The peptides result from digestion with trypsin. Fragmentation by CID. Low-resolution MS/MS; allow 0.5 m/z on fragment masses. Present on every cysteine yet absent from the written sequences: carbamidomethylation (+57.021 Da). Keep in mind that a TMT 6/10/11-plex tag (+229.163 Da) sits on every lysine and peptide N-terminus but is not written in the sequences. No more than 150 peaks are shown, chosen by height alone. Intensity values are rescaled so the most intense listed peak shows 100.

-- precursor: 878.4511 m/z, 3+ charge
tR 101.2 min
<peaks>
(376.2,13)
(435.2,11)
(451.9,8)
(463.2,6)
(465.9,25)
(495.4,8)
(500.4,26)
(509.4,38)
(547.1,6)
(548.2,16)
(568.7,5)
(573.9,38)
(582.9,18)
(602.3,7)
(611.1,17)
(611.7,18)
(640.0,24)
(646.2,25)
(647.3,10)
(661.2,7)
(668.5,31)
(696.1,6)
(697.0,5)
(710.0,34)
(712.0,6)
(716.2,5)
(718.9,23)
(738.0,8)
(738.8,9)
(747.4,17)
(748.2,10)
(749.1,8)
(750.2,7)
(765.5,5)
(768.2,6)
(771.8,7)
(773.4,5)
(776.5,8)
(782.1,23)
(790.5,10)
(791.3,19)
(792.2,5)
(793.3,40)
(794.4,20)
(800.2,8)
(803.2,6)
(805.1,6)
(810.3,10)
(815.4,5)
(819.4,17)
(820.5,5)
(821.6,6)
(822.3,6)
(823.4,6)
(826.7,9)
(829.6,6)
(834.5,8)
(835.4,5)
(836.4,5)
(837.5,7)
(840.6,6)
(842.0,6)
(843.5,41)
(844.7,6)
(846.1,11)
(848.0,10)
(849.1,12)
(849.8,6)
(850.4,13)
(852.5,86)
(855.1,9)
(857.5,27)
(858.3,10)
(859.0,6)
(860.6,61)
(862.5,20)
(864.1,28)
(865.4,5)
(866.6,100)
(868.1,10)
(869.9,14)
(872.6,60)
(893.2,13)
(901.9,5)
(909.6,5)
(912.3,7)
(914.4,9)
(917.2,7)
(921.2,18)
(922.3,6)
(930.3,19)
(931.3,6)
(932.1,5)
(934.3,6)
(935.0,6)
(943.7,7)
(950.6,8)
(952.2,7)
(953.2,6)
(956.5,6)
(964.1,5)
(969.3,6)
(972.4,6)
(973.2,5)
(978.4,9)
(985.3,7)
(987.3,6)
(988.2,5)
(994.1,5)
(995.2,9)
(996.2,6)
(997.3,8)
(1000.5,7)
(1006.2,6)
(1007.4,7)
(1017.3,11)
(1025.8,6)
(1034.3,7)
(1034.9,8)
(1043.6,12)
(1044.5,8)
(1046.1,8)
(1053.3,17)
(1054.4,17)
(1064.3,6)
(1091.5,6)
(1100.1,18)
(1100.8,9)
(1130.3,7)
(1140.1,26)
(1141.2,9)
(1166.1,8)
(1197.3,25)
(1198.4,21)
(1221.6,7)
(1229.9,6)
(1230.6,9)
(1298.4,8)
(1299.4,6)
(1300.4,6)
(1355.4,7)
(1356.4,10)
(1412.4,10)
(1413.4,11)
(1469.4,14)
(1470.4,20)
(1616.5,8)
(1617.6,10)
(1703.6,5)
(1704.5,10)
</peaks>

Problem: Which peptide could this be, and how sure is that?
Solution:
#1 GFLVFHSFGGGTGSGFTSLLMER | 99%

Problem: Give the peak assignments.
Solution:
y17 2+: 852.5
parent-H2O 3+: 872.6
y17-H2O 2+: 843.5
b5: 793.3
b7 2+: 509.4
b12-H2O 2+: 710.0
b11 2+: 668.5
b6 2+: 465.9
b4: 646.2
y11: 1197.3
b10 2+: 640.0
b12 2+: 718.9
y11 iso1: 1198.4
b5 iso1: 794.4
b14 2+: 791.3
b6: 930.3
b8 2+: 582.9
b20 2+: 1100.1
y18 2+: 921.2
b9 2+: 611.1
b13 2+: 747.4
b15 2+: 819.4
y9: 1053.3
y4: 548.2
y15: 1469.4
b16 2+: 893.2
b19 2+: 1043.6
y7: 849.1
y3: 435.2
b7: 1017.3
y14 iso1: 1413.4
y14: 1412.4
b4 iso1: 647.3
b15-H2O 2+: 810.3
y21 2+: 1100.8
y16: 1616.5
y12: 1298.4
b9: 1221.6
y5: 661.2
y12 iso1: 1299.4
b6 iso1: 931.3
b3: 547.1
y17: 1703.6

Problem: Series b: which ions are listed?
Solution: b3, b4, b5, b6, b7, b8, b9, b10, b11, b12, b13, b14, b15, b16, b19 and b20.

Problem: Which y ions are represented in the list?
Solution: y3, y4, y5, y7, y9, y11, y12, y14, y15, y16, y17, y18 and y21.

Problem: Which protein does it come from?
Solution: Tubulin alpha-1A chain (Tuba1a, P68369), residues 134 to 156; number of other genes with the same peptide: 4.

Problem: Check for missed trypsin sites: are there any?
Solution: It has none.